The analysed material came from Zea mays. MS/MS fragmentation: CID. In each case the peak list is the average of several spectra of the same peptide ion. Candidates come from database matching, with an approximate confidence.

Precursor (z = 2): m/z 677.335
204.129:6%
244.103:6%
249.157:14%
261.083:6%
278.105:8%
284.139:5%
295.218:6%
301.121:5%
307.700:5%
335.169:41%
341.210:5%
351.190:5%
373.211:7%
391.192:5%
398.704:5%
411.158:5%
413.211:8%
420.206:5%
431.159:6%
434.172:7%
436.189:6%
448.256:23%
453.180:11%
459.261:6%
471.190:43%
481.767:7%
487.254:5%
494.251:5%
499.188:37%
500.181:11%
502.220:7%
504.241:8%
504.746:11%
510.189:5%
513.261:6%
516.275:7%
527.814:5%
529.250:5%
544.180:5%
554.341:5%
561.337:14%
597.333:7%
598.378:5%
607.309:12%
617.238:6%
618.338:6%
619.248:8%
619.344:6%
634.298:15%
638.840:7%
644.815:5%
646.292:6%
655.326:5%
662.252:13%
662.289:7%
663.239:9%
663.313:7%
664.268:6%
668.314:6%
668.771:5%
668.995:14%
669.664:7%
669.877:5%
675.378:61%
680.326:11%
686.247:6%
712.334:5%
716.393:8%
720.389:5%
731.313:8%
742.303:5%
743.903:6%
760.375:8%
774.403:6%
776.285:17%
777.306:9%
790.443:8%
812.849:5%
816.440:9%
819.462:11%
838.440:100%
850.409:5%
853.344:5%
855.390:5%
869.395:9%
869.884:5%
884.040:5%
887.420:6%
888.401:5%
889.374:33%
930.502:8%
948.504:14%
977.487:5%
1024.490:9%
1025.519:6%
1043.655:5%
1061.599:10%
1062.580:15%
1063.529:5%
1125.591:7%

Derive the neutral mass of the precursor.
It is 1352.655 Da, since (m/z − 1.00728) × 2 gives that value.

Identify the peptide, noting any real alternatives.
QSGGWYNLLMGK
Assignment confidence: confident

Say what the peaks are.
204.129,y2
301.121,GGW internal
335.169,y3
341.210,NLL internal
391.192,YNL internal
448.256,y4
499.188,b5-NH3
504.241,y8-NH3²⁺
561.337,y5
662.252,b6-NH3
668.314,p-H2O²⁺
675.378,y6
776.285,b7-NH3
838.440,y7
888.401,b8-H2O
889.374,b8-NH3
1024.490,y8

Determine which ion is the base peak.
That peak, m/z 838.440, is y7: the last 7 residues (YNLLMGK), charge 1+.

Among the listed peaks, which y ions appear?
y2, y3, y4, y5, y6, y7 and y8.

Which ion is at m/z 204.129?
At m/z 204.129 the ion is y2, which denotes the last 2 residues (GK), charge 1+.